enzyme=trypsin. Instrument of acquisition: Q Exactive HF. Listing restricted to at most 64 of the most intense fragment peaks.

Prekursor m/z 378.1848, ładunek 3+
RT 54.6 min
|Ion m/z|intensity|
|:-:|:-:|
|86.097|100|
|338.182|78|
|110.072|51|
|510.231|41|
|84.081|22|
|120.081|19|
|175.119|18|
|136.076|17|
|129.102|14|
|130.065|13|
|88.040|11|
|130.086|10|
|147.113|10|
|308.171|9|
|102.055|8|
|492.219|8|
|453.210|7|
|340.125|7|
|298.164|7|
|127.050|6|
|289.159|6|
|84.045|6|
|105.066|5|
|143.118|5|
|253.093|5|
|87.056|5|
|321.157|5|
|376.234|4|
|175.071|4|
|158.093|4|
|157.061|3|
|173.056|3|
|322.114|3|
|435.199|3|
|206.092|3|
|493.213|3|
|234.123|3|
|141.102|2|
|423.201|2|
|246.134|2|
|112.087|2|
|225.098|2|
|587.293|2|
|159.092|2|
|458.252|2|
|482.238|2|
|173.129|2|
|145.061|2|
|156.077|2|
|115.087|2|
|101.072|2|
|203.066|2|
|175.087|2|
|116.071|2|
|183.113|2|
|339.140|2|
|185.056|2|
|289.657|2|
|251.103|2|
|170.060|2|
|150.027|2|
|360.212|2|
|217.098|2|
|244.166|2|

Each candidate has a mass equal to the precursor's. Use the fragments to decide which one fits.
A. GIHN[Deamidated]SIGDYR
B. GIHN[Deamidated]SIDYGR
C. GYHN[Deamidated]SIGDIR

Answer: A
A count of matched b and y ions gives 6 for A, 4 for B and 1 for C.

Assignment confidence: 98%
What each peak is: 86.097 is immonium L/I | 88.040 is immonium D | 110.072 is immonium H | 112.087 is immonium R-NH3 | 136.076 is immonium Y | 143.118 is a2 | 145.061 is GD-CO internal | 158.093 is y1-NH3 | 173.056 is GD internal | 175.071 is N[Deamidated]S-CO internal | 175.119 is y1 | 185.056 is N[Deamidated]S-H2O internal | 203.066 is N[Deamidated]S internal | 225.098 is HN[Deamidated]-CO internal | 253.093 is HN[Deamidated] internal | 308.171 is b3 | 321.157 is y2-NH3 | 322.114 is HN[Deamidated]S-H2O internal | 338.182 is y2 | 340.125 is HN[Deamidated]S internal | 423.201 is b4 | 435.199 is y3-H2O | 453.210 is y3 | 482.238 is a5 | 492.219 is b5-H2O | 510.231 is b5